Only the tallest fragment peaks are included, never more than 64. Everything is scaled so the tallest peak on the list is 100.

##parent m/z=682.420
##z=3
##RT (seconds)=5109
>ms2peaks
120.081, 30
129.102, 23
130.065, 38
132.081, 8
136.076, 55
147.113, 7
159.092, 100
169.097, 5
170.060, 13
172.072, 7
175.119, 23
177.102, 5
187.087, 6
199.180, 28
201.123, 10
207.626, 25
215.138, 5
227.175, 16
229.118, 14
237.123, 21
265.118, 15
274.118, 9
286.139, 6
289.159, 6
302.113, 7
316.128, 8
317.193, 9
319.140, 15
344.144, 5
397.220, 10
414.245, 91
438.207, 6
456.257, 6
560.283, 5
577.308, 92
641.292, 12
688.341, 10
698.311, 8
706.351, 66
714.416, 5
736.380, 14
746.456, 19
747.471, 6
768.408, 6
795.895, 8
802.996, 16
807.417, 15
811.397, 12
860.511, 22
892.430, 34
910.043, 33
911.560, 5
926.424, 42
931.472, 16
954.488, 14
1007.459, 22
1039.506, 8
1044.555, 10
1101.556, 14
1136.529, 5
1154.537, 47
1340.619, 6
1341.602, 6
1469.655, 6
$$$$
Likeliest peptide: LIVDLGVVRPTLTVLPPSR (90%)
Mods: none | Elemental formula: C94H165N25O25 | Calculated monoisotopic mass: 2044.2408 Da | Share of listed intensity explained: 13% | Bonds covered: 6 of 18 | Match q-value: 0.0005 | Neutral mass: 2044.238 Da
Peak annotations: y1 = 175.119, a2 = 199.180, b2 = 227.175, y4 = 456.257, y14^2+ = 746.456, y15^2+ = 802.996, y16^2+ = 860.511, y17^2+ = 910.043
Another precursor seems to contribute: KYSFDGLDLDWEYPAAR [z=3] - y3 = 317.193, y4 = 414.245, y5 = 577.308, b5 = 641.292, b6 = 698.311, y6 = 706.351, b7 = 811.397, y7 = 892.430, b8 = 926.424, y8 = 1007.459, b9 = 1039.506, b10 = 1154.537, b11 = 1340.619, b12 = 1469.655

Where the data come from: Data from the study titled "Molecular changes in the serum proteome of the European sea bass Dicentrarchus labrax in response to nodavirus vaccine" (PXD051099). The sample originates from Dicentrarchus labrax. Conditions of this sample: material: blood serum. The protein sample was treated with trypsin for digestion. Data were collected on Orbitrap Exploris 480.